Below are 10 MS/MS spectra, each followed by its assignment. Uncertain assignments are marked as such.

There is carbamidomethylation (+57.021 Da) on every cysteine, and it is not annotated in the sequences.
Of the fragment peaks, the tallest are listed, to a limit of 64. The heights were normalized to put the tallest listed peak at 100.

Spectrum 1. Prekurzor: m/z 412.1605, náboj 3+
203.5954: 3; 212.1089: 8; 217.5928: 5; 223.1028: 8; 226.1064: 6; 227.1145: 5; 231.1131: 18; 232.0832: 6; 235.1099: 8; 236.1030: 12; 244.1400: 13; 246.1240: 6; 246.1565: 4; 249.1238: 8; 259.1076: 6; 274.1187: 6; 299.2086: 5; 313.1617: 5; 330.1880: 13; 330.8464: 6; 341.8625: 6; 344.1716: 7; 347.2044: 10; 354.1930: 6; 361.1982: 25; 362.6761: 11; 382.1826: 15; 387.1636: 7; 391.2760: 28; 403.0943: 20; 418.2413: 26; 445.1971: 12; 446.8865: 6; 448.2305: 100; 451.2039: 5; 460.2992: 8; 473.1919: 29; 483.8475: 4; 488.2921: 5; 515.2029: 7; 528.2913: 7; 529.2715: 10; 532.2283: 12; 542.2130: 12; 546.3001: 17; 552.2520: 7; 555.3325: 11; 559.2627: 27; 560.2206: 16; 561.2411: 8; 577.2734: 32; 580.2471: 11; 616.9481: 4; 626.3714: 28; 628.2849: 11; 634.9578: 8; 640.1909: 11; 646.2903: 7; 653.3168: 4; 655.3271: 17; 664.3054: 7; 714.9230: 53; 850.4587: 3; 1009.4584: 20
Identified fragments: y(2) (361.1982), y(3) (448.2305), y(4) (577.2734), y(5) (664.3054), b(2) (244.1400), y(2)-NH3 (344.1716), y(4)-H2O (559.2627), y(5)-H2O (646.2903), b(2)-NH3 (227.1145), b(3)-H3PO4 (313.1617), b(4)-H3PO4 (473.1919), b(5)-H3PO4 (560.2206), b(5)-H2O (640.1909)
Possible peptides:
- SRS(+79.97)CSESWR: 0.98
Modifications: phosphorylation on S3
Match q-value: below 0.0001
Neutral mass: 1233.460 Da
Order taken from the database: S1-R2, S3-C4, W8-R9

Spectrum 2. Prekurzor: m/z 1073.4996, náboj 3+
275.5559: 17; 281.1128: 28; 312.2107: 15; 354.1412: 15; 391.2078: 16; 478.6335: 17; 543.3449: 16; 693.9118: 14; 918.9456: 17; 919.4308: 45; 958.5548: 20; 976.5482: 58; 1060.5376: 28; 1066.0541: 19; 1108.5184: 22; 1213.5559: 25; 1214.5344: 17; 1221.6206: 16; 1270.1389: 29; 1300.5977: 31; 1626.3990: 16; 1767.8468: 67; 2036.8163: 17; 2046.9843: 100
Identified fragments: y(10) (1213.5559), y(11) (1300.5977), y(16) (1767.8468), y(20) 2+ (1108.5184), y(22) 2+ (1221.6206), y(23) 2+ (1270.1389), y(17)-H3PO4 2+ (918.9456), y(19)-H3PO4 (2046.9843), b(11)-H3PO4 (976.5482)
Possible peptides:
- ASGSLS(+79.97)PPILAPLS(+79.97)PGAEISPHDLSLESCR: 0.35
- ASGS(+79.97)LSPPILAPLS(+79.97)PGAEISPHDLSLESCR: 0.10
- AS(+79.97)GSLSPPILAPLS(+79.97)PGAEISPHDLSLESCR: 0.10
Neutral mass: 3217.477 Da

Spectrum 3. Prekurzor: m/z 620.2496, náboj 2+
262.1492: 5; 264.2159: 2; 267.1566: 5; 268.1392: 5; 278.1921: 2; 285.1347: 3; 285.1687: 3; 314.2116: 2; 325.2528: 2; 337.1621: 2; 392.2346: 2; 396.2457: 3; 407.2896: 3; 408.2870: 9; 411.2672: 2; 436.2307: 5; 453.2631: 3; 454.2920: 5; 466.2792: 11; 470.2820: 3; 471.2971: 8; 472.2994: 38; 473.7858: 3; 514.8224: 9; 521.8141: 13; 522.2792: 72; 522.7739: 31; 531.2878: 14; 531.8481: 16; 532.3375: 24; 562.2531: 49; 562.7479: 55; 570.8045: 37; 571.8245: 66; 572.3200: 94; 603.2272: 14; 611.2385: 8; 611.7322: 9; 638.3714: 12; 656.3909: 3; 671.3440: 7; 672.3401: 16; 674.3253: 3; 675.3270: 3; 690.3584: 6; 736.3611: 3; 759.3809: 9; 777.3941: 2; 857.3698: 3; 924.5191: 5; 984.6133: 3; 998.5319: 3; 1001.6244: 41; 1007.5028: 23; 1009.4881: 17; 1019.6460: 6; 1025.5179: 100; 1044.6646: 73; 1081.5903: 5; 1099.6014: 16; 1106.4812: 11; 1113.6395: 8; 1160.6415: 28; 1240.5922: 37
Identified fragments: y(2) (262.1492), y(5) (572.3200), prec-H2O 2+ (611.2385), prec-NH3 2+ (611.7322)
Possible peptides:
- LS(+79.97)YS(+79.97)GRPGSR: 0.35
- LS(+79.97)Y(+79.97)SGRPGSR: 0.10
- LS(+79.97)YSGRPGS(+79.97)R: 0.10
Neutral mass: 1238.485 Da

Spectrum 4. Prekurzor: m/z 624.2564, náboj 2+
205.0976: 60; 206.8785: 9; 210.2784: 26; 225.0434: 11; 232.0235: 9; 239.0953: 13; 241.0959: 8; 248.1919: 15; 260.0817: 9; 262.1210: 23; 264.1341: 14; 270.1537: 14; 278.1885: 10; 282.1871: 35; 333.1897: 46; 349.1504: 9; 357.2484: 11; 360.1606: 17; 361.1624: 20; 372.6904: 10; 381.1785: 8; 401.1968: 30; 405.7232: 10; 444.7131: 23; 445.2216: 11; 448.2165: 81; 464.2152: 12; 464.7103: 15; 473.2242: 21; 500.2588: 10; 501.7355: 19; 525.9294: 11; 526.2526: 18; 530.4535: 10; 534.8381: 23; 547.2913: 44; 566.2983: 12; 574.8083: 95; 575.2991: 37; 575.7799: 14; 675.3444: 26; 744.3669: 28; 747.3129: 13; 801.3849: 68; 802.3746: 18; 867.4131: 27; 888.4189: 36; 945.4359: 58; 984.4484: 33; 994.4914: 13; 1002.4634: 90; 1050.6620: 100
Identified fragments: y(3) (333.1897), y(4) (448.2165), y(6) (675.3444), b(2) (205.0976), b(3) (262.1210), b(4) (349.1504), y(7)-H3PO4 (744.3669), y(7)-H3PO4 2+ (372.6904), y(8)-H3PO4 (801.3849), y(8)-H3PO4 2+ (401.1968), y(9)-H3PO4 (888.4189), y(9)-H3PO4 2+ (444.7131), y(10)-H3PO4 (945.4359), y(10)-H3PO4 2+ (473.2242), y(11)-H3PO4 (1002.4634), y(11)-H3PO4 2+ (501.7355)
Possible peptides:
- FGGSGS(+79.97)QVDSAR: 0.99
Modifications: phosphorylation on S6
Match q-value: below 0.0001
Neutral mass: 1246.498 Da
Order taken from the database: F1-G2, G5-S6, Q7-V8, S10-R12

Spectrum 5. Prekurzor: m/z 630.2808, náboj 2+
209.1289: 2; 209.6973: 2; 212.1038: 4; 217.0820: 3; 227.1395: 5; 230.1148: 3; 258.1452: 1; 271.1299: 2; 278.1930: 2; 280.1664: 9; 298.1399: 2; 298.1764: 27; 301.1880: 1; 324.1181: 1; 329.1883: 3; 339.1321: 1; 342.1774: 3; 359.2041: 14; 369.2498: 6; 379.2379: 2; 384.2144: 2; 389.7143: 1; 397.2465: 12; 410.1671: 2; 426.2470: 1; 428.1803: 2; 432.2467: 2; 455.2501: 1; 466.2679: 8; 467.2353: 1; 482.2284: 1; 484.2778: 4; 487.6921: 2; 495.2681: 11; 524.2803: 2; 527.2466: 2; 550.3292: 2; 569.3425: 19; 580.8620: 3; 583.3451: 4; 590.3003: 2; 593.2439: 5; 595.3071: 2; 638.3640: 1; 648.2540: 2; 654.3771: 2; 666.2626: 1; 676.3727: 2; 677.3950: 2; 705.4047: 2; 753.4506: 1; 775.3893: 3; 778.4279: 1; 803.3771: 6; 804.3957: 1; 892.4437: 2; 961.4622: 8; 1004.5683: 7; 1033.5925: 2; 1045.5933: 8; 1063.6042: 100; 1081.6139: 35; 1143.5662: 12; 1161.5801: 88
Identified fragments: y(3) (359.2041), y(5) (569.3425), y(7) (892.4437), y(3)-NH3 (342.1774), y(6)-H3PO4 (638.3640), y(8)-H3PO4 (961.4622), b(4)-H3PO4 (426.2470), b(5)-H3PO4 (593.2439), b(7)-H3PO4 (803.3771)
Possible peptides:
- SLS(+79.97)RS(+79.97)PLPSR: 0.70
- S(+79.97)LSRS(+79.97)PLPSR: 0.20
Neutral mass: 1258.547 Da

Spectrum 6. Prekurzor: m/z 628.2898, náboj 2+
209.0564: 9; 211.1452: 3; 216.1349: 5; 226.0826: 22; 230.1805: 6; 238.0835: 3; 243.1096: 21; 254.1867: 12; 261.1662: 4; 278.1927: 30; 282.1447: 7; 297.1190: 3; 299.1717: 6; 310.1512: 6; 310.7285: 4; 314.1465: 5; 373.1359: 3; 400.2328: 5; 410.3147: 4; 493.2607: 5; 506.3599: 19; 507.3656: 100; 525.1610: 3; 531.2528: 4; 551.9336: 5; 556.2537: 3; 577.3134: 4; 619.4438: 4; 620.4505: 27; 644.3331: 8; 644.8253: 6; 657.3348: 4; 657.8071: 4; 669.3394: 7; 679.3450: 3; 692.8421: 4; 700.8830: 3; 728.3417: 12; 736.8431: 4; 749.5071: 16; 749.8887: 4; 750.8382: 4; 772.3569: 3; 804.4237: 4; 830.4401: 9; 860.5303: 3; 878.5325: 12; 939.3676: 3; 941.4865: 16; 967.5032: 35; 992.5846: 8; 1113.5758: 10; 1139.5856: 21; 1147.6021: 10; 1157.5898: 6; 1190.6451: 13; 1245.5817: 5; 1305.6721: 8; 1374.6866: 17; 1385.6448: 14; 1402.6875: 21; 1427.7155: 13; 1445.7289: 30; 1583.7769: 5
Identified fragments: b(3) (310.1512), b(7) (728.3417), y(2)-H3PO4 (216.1349), y(9)-H3PO4 2+ (493.2607)
Possible peptides:
- TAHGDFVLTS(+79.97)K: 0.65
- TAHGDFVLT(+79.97)SK: 0.25
Neutral mass: 1254.565 Da

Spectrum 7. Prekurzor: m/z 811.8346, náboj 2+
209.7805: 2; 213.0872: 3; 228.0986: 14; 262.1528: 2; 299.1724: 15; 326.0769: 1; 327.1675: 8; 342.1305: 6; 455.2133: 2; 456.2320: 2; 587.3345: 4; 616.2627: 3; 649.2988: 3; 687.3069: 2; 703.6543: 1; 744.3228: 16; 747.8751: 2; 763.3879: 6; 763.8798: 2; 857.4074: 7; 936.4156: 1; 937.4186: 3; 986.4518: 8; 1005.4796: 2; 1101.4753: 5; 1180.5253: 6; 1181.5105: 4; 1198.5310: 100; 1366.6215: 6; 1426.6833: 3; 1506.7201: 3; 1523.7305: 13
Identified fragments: y(2) (262.1528), y(4) (456.2320), y(5) (616.2627), y(6) (687.3069), y(7) (744.3228), y(8) (857.4074), y(9) (986.4518), y(10) (1101.4753), y(11) (1198.5310), y(12) 2+ (649.2988), b(3) (326.0769), y(11)-H2O (1180.5253), y(11)-NH3 (1181.5105), y(13)-H3PO4 (1366.6215), b(3)-H3PO4 (228.0986), b(4)-H3PO4 (327.1675), internal-PD (213.0872), internal-PDE (342.1305), internal-PDEL (455.2133)
Possible peptides:
- SAS(+79.97)VPDELGACGHSR: 0.85
- S(+79.97)ASVPDELGACGHSR: 0.15
Modifications: phosphorylation on S3
Neutral mass: 1621.655 Da
Order taken from the database: S1-S3, G12-H13, S14-R15

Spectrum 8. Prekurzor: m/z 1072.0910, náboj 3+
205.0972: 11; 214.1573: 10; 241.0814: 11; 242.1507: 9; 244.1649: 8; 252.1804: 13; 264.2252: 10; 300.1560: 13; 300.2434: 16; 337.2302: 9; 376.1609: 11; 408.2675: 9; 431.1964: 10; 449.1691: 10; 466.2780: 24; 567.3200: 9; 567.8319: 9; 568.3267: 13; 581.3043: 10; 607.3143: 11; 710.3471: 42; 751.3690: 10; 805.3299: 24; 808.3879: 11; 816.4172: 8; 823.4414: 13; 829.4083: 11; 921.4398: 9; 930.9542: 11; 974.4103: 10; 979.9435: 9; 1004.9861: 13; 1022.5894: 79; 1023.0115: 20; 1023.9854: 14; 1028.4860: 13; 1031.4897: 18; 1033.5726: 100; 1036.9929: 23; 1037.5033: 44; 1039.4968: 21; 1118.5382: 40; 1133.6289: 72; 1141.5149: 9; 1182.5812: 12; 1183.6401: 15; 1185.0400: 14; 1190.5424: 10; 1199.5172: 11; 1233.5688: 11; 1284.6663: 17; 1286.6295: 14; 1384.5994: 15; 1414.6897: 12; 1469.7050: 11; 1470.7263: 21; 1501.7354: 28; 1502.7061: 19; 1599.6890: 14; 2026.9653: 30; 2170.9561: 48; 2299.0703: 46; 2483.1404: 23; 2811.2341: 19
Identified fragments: y(3) (466.2780), y(4) (581.3043), y(5) (710.3471), y(8) (1033.5726), y(16) 2+ (979.9435), y(18) (2170.9561), b(2) (205.0972), b(4) (376.1609), y(16)-H3PO4 2+ (930.9542), y(18)-H3PO4 2+ (1036.9929), y(20)-H3PO4 (2299.0703), y(18)-H3PO4 2+ isotope (1037.5033)
Possible peptides:
- GFNGCDS(+79.97)PEPDGEDSLEQS(+79.97)PLLEDKYR: 0.75
- GFNGCDS(+79.97)PEPDGEDS(+79.97)LEQSPLLEDKYR: 0.15
Neutral mass: 3213.251 Da

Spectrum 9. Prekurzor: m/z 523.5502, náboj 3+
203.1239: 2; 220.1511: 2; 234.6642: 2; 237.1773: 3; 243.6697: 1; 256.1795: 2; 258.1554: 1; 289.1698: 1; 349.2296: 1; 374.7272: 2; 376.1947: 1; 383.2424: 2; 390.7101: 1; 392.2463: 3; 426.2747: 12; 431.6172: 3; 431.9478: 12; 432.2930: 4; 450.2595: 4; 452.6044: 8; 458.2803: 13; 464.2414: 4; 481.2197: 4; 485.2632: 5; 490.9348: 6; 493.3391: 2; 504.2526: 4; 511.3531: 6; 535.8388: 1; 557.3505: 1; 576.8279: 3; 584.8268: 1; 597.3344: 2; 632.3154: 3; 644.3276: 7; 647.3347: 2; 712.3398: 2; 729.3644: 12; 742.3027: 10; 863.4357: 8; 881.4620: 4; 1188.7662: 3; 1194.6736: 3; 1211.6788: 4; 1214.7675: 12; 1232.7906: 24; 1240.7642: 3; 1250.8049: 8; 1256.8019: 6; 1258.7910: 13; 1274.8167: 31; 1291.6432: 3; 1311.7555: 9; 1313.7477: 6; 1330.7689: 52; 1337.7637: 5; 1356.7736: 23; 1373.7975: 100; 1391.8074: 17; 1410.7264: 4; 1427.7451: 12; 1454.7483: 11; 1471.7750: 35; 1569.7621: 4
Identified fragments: y(3) (376.1947), y(4) (504.2526), y(5) (632.3154), y(6) (729.3644), b(2) (258.1554), y(6)-NH3 (712.3398), b(4)-H3PO4 (464.2414), b(6)-H3PO4 (742.3027)
Possible peptides:
- TRHS(+79.97)PT(+79.97)PQQSNR: 0.80
- T(+79.97)RHSPT(+79.97)PQQSNR: 0.05
Neutral mass: 1567.629 Da

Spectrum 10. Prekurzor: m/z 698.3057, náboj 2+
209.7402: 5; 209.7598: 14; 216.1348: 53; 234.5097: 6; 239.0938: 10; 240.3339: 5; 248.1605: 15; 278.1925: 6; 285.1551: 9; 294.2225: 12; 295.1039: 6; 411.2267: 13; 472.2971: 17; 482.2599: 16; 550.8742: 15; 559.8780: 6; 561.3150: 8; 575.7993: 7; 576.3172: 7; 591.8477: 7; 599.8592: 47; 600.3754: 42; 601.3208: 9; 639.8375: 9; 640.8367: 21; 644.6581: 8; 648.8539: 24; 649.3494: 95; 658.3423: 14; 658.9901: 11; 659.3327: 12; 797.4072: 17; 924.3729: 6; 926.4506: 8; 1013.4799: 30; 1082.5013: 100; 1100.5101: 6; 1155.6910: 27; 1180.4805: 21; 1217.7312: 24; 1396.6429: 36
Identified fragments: y(2) (248.1605), y(3) (411.2267), y(4) (482.2599), y(7) (797.4072), y(8) (926.4506), y(9) (1013.4799), y(10) (1180.4805), b(2) (216.1348), y(10)-H3PO4 (1082.5013), b(3)-H3PO4 (285.1551)
Possible peptides:
- SKS(+79.97)SEVTDAYTK: 0.95
Modifications: phosphorylation on S3
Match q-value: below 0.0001
Neutral mass: 1394.597 Da
Order taken from the database: S1-K2, V6-D8, T11-K12

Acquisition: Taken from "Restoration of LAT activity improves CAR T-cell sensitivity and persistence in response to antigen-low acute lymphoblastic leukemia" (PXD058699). The biological source of the sample is Homo sapiens. Proteins were proteolysed with trypsin. Recorded on Q Exactive HF-X. Where isotope peaks gave a fragment's charge, it was converted to its singly charged m/z.